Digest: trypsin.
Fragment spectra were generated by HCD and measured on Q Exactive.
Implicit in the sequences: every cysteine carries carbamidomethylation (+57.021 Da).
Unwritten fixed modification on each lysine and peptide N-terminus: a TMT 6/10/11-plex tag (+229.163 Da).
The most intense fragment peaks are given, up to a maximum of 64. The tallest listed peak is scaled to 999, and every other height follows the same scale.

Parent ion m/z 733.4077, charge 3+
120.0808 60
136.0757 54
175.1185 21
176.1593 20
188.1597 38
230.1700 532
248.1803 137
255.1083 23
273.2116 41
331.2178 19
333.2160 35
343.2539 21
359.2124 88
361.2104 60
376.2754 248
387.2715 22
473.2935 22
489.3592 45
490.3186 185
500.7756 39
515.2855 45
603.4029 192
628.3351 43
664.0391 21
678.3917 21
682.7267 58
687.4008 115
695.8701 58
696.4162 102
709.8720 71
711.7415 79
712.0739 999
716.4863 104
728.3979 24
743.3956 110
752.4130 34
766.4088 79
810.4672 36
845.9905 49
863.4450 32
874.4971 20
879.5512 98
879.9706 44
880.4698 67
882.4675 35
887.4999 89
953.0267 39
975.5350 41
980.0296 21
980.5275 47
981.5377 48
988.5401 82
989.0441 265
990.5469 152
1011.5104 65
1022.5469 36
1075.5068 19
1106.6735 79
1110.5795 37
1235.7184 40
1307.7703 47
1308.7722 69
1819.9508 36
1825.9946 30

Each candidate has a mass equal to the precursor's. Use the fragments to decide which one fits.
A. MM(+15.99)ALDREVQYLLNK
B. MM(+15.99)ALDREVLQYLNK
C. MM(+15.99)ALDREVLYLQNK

A, sequence MM(+15.99)ALDREVQYLLNK. The b and y ion matches total 11 for A, 9 for B and 8 for C.

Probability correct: 95%
Alternatives: M(+15.99)MALDREVQYLLNK (confidence 5%)
Matched peaks (top candidate): immonium Y = 136.0757; whole tag = 230.1700; a1 = 333.2160; b1 = 361.2104; y1 = 376.2754; y2-NH3 = 473.2935; y2 = 490.3186; b3-CH4SO = 515.2855; y3 = 603.4029; y9++ = 696.4162; prec-CH4SO+++ = 712.0739; y4 = 716.4863; b5-CH4SO = 743.3956; y11++ = 810.4672; y12++ = 845.9905; y5 = 879.5512; b7-NH3 = 1075.5068; y7 = 1106.6735; y8 = 1235.7184